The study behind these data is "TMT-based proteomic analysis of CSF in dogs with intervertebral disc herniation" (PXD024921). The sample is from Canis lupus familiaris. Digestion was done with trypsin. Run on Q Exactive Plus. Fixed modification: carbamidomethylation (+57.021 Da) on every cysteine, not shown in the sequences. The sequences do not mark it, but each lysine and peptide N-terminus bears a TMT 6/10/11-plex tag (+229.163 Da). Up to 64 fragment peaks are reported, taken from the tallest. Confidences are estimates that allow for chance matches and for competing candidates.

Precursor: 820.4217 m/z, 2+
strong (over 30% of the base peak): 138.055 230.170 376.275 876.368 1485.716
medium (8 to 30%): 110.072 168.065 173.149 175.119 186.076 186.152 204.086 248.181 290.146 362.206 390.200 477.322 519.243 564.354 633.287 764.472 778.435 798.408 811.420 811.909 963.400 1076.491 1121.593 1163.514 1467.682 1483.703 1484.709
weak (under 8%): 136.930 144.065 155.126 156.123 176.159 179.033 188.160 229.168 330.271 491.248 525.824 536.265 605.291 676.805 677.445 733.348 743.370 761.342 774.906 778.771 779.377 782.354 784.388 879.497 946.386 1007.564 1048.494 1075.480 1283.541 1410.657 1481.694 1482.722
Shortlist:
1. CENQDSISTK | near certain, 99%
Mods: only the fixed ones
Formula: C61[13C]8H116N16[15N]2O25S
Monoisotopic mass: 1638.8289 Da
Backbone bonds with an ion: 9 of 9
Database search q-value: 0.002
Protein match: Albumin (ALB, P49822)
Residues: 289-298
Protein's organism: Canis lupus
Measured neutral mass: 1638.829 Da
Specificity: one end was not made by the enzyme
Residues the ladder does not order: none
Marked peaks:
376.275 → y1
477.322 → y2
564.354 → y3
677.445 → y4
764.472 → y5
879.497 → y6
1007.564 → y7
1121.593 → y8
390.200 → b1
519.243 → b2
633.287 → b3
761.342 → b4
876.368 → b5
963.400 → b6
1076.491 → b7
1163.514 → b8
946.386 → b6-NH3
362.206 → a1
491.248 → a2
605.291 → a3
733.348 → a4
1048.494 → a7
811.420 → precursor-H2O(2+)
811.909 → precursor-NH3(2+)
230.170 → intact tag